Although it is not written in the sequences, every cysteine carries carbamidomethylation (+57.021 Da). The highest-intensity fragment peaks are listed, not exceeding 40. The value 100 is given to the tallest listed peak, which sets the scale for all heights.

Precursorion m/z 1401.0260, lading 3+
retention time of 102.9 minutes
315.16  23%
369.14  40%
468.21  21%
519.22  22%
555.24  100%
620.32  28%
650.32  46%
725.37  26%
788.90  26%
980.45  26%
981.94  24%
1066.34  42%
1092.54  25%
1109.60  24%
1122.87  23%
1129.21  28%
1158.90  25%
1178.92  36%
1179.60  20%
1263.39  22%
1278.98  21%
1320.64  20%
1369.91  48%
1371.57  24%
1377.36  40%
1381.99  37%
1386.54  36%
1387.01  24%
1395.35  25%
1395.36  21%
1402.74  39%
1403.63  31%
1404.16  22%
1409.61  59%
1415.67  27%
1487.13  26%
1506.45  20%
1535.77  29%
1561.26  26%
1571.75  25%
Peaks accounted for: 555.24 b5 | 650.32 b6-H2O | 369.14 b3 | 620.32 y6 | 1415.67 y13-NH3 | 1561.26 y29-NH3++ | 1395.35 p-NH3+++ | 468.21 b4 | 1320.64 b13
Peptide candidates:
1. [-17.0265]-QEQVSLGPQIAEGELNFGVAHIYASFNDTFVHVTDLSGK, probability 0.60
2. something unlisted, probability 0.40
Observed mass: 4200.056 Da

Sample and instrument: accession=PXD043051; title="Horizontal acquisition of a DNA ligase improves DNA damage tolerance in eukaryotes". The sample was obtained from Adineta vaga. Sample details: material: whole animal soluble protein extract. Protein cleavage by trypsin. The instrument in this experiment was timsTOF Pro.